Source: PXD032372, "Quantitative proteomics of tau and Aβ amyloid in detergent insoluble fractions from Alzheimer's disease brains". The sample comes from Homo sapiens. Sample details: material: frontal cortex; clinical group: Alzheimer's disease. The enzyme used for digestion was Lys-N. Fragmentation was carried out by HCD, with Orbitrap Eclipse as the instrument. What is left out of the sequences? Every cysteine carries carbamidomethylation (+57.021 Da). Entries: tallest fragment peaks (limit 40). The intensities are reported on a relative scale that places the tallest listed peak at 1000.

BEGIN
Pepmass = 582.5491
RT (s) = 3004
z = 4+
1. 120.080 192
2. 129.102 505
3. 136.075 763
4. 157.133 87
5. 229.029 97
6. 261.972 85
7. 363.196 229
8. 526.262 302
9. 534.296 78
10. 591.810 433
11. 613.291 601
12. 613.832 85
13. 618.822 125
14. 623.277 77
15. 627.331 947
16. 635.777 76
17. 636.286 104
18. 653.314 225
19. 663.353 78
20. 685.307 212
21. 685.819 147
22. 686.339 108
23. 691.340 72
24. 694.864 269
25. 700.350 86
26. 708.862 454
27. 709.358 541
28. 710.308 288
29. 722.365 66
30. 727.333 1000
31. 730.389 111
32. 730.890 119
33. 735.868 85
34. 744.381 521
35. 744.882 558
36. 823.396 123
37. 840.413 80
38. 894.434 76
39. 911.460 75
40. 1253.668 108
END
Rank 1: KLNIARNEQDAYAINSYTRS, 99%
Calculated mass: 2326.1666 Da
Backbone bonds with an ion: 9 of 19
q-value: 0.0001
Source protein: Acetyl-CoA acetyltransferase, mitochondrial (ACAT1, P24752)
Position in protein: 203-222
Assigned peaks: {"y3 +TRS": 363.20, "y4 +Y": 526.26, "y5 +S": 613.29, "y6 +N": 727.33, "y7 +I": 840.41, "y8 +A": 911.46, "b9 2+": 534.30, "b10 2+ +D": 591.81, "b11 +A": 1253.67, "b11 2+": 627.33, "b12 2+ +Y": 708.86, "b13 2+ +A": 744.38, "y6-NH3": 710.31, "y7-NH3": 823.40, "y8-NH3": 894.43, "y12-H2O 2+": 685.82, "b11-NH3 2+": 618.82, "b12-NH3 2+": 700.35, "b13-NH3 2+": 735.87, "imm(Y)": 136.08, "b12 2+ 13C": 709.36, "b13 2+ 13C": 744.88}